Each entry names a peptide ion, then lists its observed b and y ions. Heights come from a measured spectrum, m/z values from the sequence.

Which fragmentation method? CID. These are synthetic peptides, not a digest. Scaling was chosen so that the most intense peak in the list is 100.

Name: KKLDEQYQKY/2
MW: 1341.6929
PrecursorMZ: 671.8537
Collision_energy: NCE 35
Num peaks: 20
257.197 6 b2
310.176 14 y2
370.281 4 b3
371.708 2 b6^2+
438.235 3 y3
453.240 1 b7^2+
485.308 26 b4
517.269 6 b8^2+
581.317 100 b9^2+
601.298 7 y4
607.806 52 y9^2+
614.351 14 b5
729.357 8 y5
742.409 12 b6
858.399 25 y6
905.473 23 b7
973.426 12 y7
1033.531 68 b8
1086.510 23 y8
1214.605 9 y9

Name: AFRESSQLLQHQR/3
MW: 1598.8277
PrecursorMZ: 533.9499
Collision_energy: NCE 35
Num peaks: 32
175.119 4 y1
219.113 3 b2
220.622 7 y3^2+
284.651 3 y4^2+
303.178 28 y2
339.664 5 b6^2+
341.193 13 y5^2+
375.214 8 b3
397.735 10 y6^2+
403.693 12 b7^2+
440.236 65 y3
460.235 20 b8^2+
461.764 3 y7^2+
504.257 10 b4
505.281 21 y8^2+
516.777 12 b9^2+
548.797 3 y9^2+
568.295 100 y4
580.807 4 b10^2+
591.289 3 b5
613.318 2 y10^2+
649.336 17 b11^2+
678.321 9 b6
681.379 60 y5
691.368 6 y11^2+
713.365 11 b12^2+
764.903 2 y12^2+
794.463 17 y6
806.379 43 b7
919.463 49 b8
1032.547 15 b9
1160.606 12 b10

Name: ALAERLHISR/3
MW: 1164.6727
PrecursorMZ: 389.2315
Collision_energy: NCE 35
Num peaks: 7
185.128 5 b2
327.700 3 b6^2+
375.235 5 y3
455.764 5 y7^2+
491.283 100 y8^2+
541.309 3 b5
547.825 4 y9^2+

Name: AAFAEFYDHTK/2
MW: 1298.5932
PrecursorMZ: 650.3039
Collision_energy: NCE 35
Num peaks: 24
248.160 7 y2
290.150 20 b3
332.158 4 y5^2+
361.187 10 b4
385.219 11 y3
405.693 3 y6^2+
470.214 10 y7^2+
490.230 13 b5
500.246 21 y4
505.733 15 y8^2+
526.727 10 b9^2+
577.251 3 b10^2+
579.267 100 y9^2+
614.785 32 y10^2+
637.298 11 b6
663.310 34 y5
800.361 9 b7
810.378 86 y6
915.388 7 b8
939.421 72 y7
1010.458 44 y8
1052.447 17 b9
1153.495 8 b10
1157.526 11 y9

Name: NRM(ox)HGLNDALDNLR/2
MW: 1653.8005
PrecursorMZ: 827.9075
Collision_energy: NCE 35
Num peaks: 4
402.246 64 y3
701.394 100 y6
954.421 55 b8
1253.569 45 b11

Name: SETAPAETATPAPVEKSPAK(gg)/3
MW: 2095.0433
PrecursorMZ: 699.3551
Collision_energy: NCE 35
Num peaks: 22
217.082 4 b2
261.156 2 y1
318.130 2 b3
389.167 3 b4
429.246 1 y3
485.272 13 y8^2+
486.219 4 b5
516.278 1 y4
569.317 13 y10^2+
619.841 3 y11^2+
644.373 1 y5
655.359 5 y12^2+
686.299 1 b7
770.404 3 y14^2+
773.415 2 y6
805.923 2 y15^2+
854.449 100 y16^2+
889.968 16 y17^2+
918.455 5 b19^2+
940.492 35 y18^2+
969.536 6 y8
1137.626 2 y10

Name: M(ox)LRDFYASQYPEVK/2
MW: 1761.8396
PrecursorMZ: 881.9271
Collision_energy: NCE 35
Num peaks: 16
472.277 8 y4
532.255 1 b4
635.340 3 y5
646.292 1 b10^2+
679.323 1 b5
808.874 2 b13^2+
842.387 3 b6
850.430 100 y7
913.424 4 b7
921.468 2 y8
1000.456 2 b8
1128.514 6 b9
1231.599 2 y10
1291.578 18 b10
1517.673 4 b12
1616.741 2 b13

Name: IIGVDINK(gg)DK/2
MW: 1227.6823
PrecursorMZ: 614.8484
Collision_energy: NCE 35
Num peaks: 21
227.175 19 b2
262.140 4 y2
284.197 13 b3
383.265 8 b4
423.719 3 y6^2+
473.254 3 y7^2+
484.282 7 b8^2+
498.292 11 b5
501.764 62 y8^2+
504.278 8 y3
541.796 3 b9^2+
558.306 32 y9^2+
618.321 2 y4
725.419 3 b7
731.405 18 y5
846.432 68 y6
945.500 9 y7
967.557 6 b8
1002.521 100 y8
1082.584 6 b9
1115.605 2 y9

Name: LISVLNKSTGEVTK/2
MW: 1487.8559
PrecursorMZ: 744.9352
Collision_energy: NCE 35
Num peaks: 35
227.175 5 b2
248.160 7 y2
314.207 7 b3
347.229 11 y3
413.276 12 b4
425.237 3 y8^2+
428.269 1 b8^2+
476.271 10 y4
478.792 2 b9^2+
482.259 9 y9^2+
507.303 2 b10^2+
526.360 10 b5
533.293 26 y5
538.801 32 y10^2+
571.824 4 b11^2+
588.335 29 y11^2+
621.359 2 b12^2+
631.851 100 y12^2+
634.341 25 y6
640.403 2 b6
671.882 8 b13^2+
688.393 66 y13^2+
721.373 81 y7
768.498 29 b7
849.468 1 y8
855.530 10 b8
956.578 10 b9
963.511 64 y9
1013.599 9 b10
1076.595 43 y10
1142.642 10 b11
1175.663 9 y11
1241.710 15 b12
1262.695 24 y12
1342.758 11 b13

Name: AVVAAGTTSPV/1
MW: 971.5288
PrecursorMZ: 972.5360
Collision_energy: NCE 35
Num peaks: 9
561.288 8 y6
570.325 15 b7
632.325 10 y7
671.372 25 b8
703.362 10 y8
758.404 100 b9
802.430 8 y9
855.457 25 b10
901.499 2 y10

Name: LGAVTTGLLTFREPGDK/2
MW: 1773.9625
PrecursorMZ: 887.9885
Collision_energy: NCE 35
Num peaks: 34
319.161 4 y3
341.218 4 b4
416.214 57 y4
442.266 3 b5
543.314 4 b6
545.257 9 y5
588.325 2 y10^2+
600.335 4 b7
616.835 4 y11^2+
667.359 9 y12^2+
701.358 26 y6
713.419 10 b8
717.883 35 y13^2+
728.912 2 b14^2+
757.422 37 b15^2+
767.417 24 y14^2+
802.936 37 y15^2+
814.936 10 b16^2+
826.503 10 b9
831.446 20 y16^2+
848.426 35 y7
927.551 3 b10
949.474 78 y8
1062.558 62 y9
1074.619 4 b11
1175.642 16 y10
1230.720 31 b12
1232.663 54 y11
1333.711 40 y12
1359.763 100 b13
1434.759 31 y13
1513.837 4 b15
1533.827 2 y14
1628.864 14 b16

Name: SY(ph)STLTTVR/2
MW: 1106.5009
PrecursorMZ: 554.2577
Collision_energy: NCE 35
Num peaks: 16
175.119 5 y1
274.187 10 y2
331.069 53 b2
375.235 36 y3
418.101 18 b3
476.283 100 y4
510.742 1 y8^2+
519.149 9 b4
589.367 32 y5
632.233 10 b5
690.414 28 y6
733.280 5 b6
777.446 87 y7
834.328 2 b7
933.396 2 b8
1020.476 1 y8

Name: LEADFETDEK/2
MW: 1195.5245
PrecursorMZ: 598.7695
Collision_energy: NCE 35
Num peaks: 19
243.134 31 b2
276.155 5 y2
314.171 6 b3
391.182 4 y3
429.198 8 b4
442.188 2 y7^2+
477.706 2 y8^2+
492.230 8 y4
542.227 4 y9^2+
576.266 9 b5
621.273 10 y5
705.309 3 b6
768.341 15 y6
806.357 2 b7
883.368 19 y7
921.384 7 b8
954.405 100 y8
1050.426 7 b9
1083.448 7 y9